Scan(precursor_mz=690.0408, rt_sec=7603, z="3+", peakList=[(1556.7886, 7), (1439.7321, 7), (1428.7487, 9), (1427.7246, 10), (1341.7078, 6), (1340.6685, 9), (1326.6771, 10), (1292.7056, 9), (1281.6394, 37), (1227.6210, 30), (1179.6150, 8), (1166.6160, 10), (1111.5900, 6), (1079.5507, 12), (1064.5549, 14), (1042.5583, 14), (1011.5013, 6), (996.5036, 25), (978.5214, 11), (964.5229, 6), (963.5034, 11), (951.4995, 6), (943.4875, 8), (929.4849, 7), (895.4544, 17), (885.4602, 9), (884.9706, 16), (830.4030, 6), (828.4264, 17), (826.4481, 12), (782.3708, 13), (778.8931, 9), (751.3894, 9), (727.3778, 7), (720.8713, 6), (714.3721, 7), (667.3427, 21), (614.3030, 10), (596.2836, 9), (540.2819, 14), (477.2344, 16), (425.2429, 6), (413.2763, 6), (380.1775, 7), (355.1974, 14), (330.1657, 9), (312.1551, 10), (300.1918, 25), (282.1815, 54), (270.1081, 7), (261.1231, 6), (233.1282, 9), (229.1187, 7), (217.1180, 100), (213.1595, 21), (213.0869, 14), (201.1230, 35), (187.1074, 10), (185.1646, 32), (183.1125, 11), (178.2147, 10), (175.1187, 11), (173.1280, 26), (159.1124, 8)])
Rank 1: ISVIVETVYTHVLHPYPT (near certain, 99%)
PTMs: none
Formula: C98H150N22O27
Monoisotopic mass: 2067.1041 Da
Error: -1.7 ppm
Source protein: Dolichyl-diphosphooligosaccharide--protein glycosyltransferase subunit 1 (RPN1, P04843)
Position in protein: 127-144
Species: Homo sapiens
Cleavage: one end was not made by the enzyme
Order not fixed by the main ion series: I1-S2, P17-T18
Ions assigned: [(159.11, "internal-SV-CO"), (173.13, "a2"), (183.11, "b2-H2O"), (185.16, "internal-VI-CO"), (187.11, "internal-SV"), (201.12, "b2"), (213.16, "internal-VI"), (217.12, "y2"), (229.12, "internal-VE"), (233.13, "internal-PY-CO"), (261.12, "internal-PY"), (282.18, "b3-H2O"), (300.19, "b3"), (312.16, "internal-VET-H2O"), (330.17, "internal-VET"), (380.18, "y3"), (413.28, "b4"), (477.23, "y4"), (596.28, "y5-H2O"), (614.30, "y5"), (714.37, "y12^2"), (727.38, "y6"), (778.89, "y13^2"), (826.45, "y7"), (828.43, "y14^2"), (884.97, "y15^2"), (963.50, "y8"), (1064.55, "y9"), (1227.62, "y10"), (1326.68, "y11"), (1427.72, "y12"), (1556.79, "y13")]

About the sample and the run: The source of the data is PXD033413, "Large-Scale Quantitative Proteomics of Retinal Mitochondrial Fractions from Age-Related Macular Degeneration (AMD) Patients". In terms of species, the sample is from Homo sapiens. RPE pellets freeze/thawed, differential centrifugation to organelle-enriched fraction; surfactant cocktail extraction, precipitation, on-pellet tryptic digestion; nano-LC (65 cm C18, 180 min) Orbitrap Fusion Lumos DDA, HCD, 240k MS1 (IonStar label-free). Conditions of this sample: material: retinal pigment epithelium, organelle-enriched fraction; clinical group: early AMD (Minnesota Grading System stage 2). Protease used: trypsin. Data were collected on Orbitrap Fusion Lumos.